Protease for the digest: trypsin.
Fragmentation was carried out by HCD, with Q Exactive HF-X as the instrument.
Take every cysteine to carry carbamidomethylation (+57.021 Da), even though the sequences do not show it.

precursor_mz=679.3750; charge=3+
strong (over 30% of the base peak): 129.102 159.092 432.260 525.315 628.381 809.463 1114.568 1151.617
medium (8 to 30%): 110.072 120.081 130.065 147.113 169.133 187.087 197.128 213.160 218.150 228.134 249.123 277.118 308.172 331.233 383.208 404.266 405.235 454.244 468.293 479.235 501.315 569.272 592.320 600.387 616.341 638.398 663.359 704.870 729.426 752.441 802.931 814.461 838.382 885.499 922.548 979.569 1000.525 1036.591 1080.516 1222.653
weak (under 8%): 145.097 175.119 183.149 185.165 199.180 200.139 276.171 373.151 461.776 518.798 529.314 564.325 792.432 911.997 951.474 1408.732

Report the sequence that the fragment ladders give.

The precursor ion (m/z 679.3750, charge 3+) has a neutral mass of 2035.103 Da.

y ladder (C-terminus first), start = water + proton (19.018):
y1 147.113: +128.095 = K
y2 218.150: +71.037 = A
y3 331.233: +113.083 = L/I
y4 468.293: +137.060 = H
y5 525.315: +57.022 = G
y6 638.398: +113.083 = L/I
y7 752.441: +114.043 = N
y8 809.463: +57.022 = G
y9 922.548: +113.085 = L/I
y10 979.569: +57.021 = G
y11 1036.591: +57.022 = G
y12 1151.617: +115.026 = D
y13 1222.653: +71.036 = A
y14 1408.732: +186.079 = W
Mass difference, last y ion to MH+: 627.38 = an open gap

For the b series, read from the N-terminus and start from a proton (1.007):
b2 276.171: +275.164 = possibly F + K (order not shown)
b? 432.260: +156.089 = possibly R, or G + V (order not shown)
b? 529.314: +97.054 = P
b? 628.381: +99.067 = V
b? 814.461: +186.080 = W
b? 885.499: +71.038 = A
b? 1000.525: +115.026 = D
b? 1114.568: +114.043 = perhaps N, or G + G

The steps fix [275.164][156.089]PVWADGGLGNLGHLAK, where a mass stands for residues that they leave open. Each L may be isoleucine.

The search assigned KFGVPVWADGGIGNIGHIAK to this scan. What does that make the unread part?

KF accounts for the 275.164 gap (calc. 275.163).
GV accounts for the 156.089 gap (calc. 156.090).
Peptide mass: 2035.100 Da (calculated).

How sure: firm
Matched peaks:
110.072 → immonium H
120.081 → immonium F
129.102 → y1-H2O
147.113 → y1
159.092 → immonium W
169.133 → internal VP-CO
197.128 → internal VP
200.139 → y2-H2O
218.150 → y2
228.134 → internal NI
276.171 → b2
308.172 → internal IGH
331.233 → y3
373.151 → internal WAD
383.208 → internal PVW
404.266 → a4
405.235 → y8 2+
432.260 → b4
454.244 → internal PVWA
461.776 → y9 2+
468.293 → y4
501.315 → a5
518.798 → y11 2+
525.315 → y5
529.314 → b5
569.272 → internal PVWAD
600.387 → a6
628.381 → b6
638.398 → y6
704.870 → y14 2+
752.441 → y7
792.432 → y8-NH3
802.931 → y16 2+
809.463 → y8
814.461 → b7
885.499 → b8
922.548 → y9
979.569 → y10
1000.525 → b9
1036.591 → y11
1114.568 → b11
1151.617 → y12
1222.653 → y13
1408.732 → y14